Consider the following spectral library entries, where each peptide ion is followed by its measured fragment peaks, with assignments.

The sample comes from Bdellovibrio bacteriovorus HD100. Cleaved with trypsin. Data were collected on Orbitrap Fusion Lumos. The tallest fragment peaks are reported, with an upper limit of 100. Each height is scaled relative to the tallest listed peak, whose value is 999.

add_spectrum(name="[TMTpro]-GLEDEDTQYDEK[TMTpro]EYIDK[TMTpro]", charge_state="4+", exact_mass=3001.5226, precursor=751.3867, mz_values=[136.076, 217.082, 226.814, 226.830, 227.067, 230.113, 230.170, 245.077, 247.107, 249.159, 305.214, 327.129, 342.093, 360.103, 360.198, 362.235, 388.287, 390.129, 420.723, 424.718, 443.140, 447.325, 451.320, 461.305, 475.319, 482.234, 523.751, 532.264, 532.761, 562.351, 566.346, 587.782, 604.362, 677.380, 678.315, 679.430, 687.430, 691.396, 702.423, 719.388, 719.931, 721.446, 766.947, 806.418, 824.456, 824.957, 840.440, 842.493, 848.431, 905.985, 906.490, 942.488, 963.458, 969.483, 971.534, 1017.006, 1046.484, 1047.501, 1064.508, 1067.526, 1081.026, 1081.521, 1132.541, 1155.995, 1163.052, 1164.567, 1174.553, 1192.560, 1340.756, 1341.731, 1344.716, 1345.724, 1347.720, 1348.751, 1471.697, 1490.781, 1492.792, 1634.805, 1652.843, 1654.862, 1655.853, 2024.827, 2340.523, 2981.566], intensity_values=[280, 75, 161, 131, 53, 81, 126, 235, 57, 46, 234, 59, 50, 117, 50, 129, 287, 49, 37, 88, 45, 73, 559, 35, 466, 57, 108, 129, 204, 250, 999, 94, 641, 192, 42, 509, 51, 87, 135, 607, 85, 77, 94, 181, 190, 258, 127, 200, 401, 136, 324, 65, 527, 195, 142, 71, 87, 64, 214, 60, 39, 164, 45, 38, 47, 31, 56, 122, 35, 85, 29, 63, 95, 54, 27, 30, 31, 26, 31, 42, 51, 20, 31, 85], assignment=["Imm-Y", "int DT", "", "", "int ED-H2O", "int TQ", "", "int ED", "", "", "cleaved tag", "", "int DED-H2O", "int DED", "", "b1", "", "", "", "", "", "a2", "y1", "", "b2", "", "", "", "", "int EK[TMTpro]", "y2", "", "b3", "int DEK[TMTpro]", "", "y3", "", "a4", "y6 2+", "b4", "", "", "y7 2+", "int DEK[TMTpro]E", "y8 2+", "y8 2+ 13C", "int YDEK[TMTpro]", "y4", "b5", "y9 2+", "", "", "b6", "", "y5", "", "", "", "b7", "", "b13 2+", "", "", "", "", "a8", "b8-H2O", "b8", "", "", "", "", "", "", "", "", "", "", "", "", "", "", "", ""])
ID confidence: firm, 99%